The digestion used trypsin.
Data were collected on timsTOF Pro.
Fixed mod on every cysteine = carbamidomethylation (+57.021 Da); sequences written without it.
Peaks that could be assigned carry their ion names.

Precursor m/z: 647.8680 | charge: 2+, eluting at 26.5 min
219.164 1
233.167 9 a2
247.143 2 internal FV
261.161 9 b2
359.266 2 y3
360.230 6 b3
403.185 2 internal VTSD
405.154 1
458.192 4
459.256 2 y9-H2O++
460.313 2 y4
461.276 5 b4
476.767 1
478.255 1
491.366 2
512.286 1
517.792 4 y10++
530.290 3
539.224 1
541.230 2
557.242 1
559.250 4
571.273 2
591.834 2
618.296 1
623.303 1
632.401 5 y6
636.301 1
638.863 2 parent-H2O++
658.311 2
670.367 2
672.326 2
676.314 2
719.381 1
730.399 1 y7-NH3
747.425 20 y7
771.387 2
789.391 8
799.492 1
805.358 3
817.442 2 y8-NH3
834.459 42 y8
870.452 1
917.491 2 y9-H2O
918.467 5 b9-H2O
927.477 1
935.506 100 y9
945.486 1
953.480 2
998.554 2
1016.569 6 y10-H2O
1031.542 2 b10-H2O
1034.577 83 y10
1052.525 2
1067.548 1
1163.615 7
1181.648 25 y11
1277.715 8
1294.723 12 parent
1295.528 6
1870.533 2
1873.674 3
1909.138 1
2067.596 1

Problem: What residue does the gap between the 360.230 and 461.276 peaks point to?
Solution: A gap of 101.046 fits threonine (T), residue mass 101.048.

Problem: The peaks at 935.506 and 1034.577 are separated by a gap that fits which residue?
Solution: The separation is 99.071, consistent with valine (V) at residue mass 99.068.

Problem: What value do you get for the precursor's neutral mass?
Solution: 1293.721 Da; that is (m/z − 1.00728) times 2.

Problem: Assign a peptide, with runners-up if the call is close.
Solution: IFVTSDTATIVK (secure, 99%)

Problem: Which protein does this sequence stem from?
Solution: CCT-theta (L914_18331, W2FXR2), residues 84 to 95 (shared; other genes: 1).